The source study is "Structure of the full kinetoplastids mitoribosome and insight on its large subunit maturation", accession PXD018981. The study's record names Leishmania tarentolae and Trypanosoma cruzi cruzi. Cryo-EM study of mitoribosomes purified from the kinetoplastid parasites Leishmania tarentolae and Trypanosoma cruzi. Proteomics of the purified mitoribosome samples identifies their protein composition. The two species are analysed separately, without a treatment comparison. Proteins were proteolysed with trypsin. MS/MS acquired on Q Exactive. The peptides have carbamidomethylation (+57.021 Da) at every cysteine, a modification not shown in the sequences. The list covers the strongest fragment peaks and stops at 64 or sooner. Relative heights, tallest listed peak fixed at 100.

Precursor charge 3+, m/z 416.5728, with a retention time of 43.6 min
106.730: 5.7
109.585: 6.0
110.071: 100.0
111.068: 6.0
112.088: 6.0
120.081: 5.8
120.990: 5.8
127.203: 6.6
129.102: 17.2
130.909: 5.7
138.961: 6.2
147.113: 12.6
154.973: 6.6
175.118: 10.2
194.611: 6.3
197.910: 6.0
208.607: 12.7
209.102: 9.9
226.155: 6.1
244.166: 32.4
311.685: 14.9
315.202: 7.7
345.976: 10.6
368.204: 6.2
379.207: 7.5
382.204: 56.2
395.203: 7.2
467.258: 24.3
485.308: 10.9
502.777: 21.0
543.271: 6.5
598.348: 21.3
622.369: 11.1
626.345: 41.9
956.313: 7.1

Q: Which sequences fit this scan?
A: QRMPIHAVAPK
Assignment confidence: almost certain, 99%

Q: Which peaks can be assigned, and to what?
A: 110.071 immonium H, 112.088 immonium R-NH3, 129.102 y1-H2O, 147.113 y1, 208.607 b3++, 209.102 internal HA, 226.155 y2-H2O, 244.166 y2, 311.685 y6++, 315.202 y3, 379.207 internal HAVA, 382.204 b6++, 467.258 b8++, 485.308 y5, 502.777 b9++, 598.348 a5, 622.369 y6, 626.345 b5

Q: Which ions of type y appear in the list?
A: y1, y2, y3, y5 and y6.